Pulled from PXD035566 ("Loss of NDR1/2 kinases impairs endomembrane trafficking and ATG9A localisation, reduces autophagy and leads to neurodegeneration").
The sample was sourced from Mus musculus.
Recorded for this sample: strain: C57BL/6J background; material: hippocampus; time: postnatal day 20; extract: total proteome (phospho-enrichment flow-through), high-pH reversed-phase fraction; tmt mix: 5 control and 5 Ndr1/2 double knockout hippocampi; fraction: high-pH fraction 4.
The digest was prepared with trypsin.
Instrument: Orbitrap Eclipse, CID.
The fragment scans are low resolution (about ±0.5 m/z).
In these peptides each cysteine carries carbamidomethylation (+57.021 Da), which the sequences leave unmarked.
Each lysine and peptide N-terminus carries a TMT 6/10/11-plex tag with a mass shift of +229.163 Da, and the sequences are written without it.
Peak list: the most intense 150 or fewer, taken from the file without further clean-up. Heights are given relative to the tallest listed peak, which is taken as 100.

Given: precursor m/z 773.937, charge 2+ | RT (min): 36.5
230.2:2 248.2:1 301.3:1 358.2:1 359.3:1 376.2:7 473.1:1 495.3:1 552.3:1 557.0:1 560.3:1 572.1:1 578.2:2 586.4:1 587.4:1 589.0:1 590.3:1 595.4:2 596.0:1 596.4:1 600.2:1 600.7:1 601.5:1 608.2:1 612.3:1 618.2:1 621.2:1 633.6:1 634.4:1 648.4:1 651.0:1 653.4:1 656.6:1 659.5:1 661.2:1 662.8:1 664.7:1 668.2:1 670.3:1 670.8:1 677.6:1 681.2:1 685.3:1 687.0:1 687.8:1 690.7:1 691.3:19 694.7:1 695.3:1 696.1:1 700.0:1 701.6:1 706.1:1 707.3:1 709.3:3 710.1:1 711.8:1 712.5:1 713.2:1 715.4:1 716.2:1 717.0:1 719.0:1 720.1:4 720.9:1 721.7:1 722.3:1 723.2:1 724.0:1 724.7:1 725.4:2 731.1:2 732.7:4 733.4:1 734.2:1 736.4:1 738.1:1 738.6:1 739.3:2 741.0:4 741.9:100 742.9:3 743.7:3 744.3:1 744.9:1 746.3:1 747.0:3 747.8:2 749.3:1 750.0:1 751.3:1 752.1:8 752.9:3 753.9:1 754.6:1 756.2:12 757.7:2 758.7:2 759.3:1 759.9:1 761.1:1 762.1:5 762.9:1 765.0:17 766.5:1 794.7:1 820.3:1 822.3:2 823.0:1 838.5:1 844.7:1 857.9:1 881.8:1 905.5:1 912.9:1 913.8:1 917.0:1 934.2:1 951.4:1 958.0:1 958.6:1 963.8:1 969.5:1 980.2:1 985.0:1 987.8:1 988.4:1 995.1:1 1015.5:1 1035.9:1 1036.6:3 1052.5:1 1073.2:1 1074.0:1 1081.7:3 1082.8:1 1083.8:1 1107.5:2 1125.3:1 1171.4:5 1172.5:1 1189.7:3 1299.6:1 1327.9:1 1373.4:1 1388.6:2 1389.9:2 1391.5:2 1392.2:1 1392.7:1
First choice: QHTILM(+15.99)SDK, probability 0.99
Mods: oxidation on M6; Chemical formula: C61[13C]8H117N15[15N]2O20S; Calculated monoisotopic mass: 1545.8591 Da; Explained intensity: 16%; Backbone bonds with an ion: 4 of 8; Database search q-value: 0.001; From protein: Microtubule-actin cross-linking factor 1, isoforms 1/2/3/4 (Macf1, Q9QXZ0); Organism: Mus musculus; Residues the ladder does not order: H2-I4, M6-D8
Fragment assignments: y1 376.2; y4 725.4; y8 1189.7; b4 709.3; b4-H2O 691.3; p-H2O++ 765.0; b4 isotope 710.1